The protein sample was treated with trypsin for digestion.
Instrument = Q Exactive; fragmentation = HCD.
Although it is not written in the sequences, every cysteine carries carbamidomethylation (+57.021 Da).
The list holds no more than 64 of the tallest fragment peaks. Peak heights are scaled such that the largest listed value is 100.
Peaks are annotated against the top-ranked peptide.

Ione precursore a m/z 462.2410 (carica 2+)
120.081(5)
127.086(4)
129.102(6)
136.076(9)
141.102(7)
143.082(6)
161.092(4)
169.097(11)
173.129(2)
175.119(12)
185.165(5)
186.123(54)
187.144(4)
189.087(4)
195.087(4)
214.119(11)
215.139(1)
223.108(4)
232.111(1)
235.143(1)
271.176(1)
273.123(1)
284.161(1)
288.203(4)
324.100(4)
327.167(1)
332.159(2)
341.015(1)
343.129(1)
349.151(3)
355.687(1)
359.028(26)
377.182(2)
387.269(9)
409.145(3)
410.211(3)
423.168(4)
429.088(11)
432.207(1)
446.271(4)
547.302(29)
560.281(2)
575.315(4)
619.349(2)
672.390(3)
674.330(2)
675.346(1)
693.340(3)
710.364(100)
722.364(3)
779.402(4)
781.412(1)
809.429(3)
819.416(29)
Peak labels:
mz,ion
136.076,imm(Y)
175.119,y1
186.123,a2
214.119,b2
271.176,y2-NH3
288.203,y2
324.100,int YC
355.687,y5^2+
377.182,b3
387.269,y3
423.168,int VYC
547.302,y4
693.340,y5-NH3
710.364,y5
809.429,y6
Rank 1: NVYCVIR 0.99
Precursor mass error: -2.2 ppm
Explained intensity: 58%
Neutral mass: 922.467 Da
Order not fixed by the main ion series: none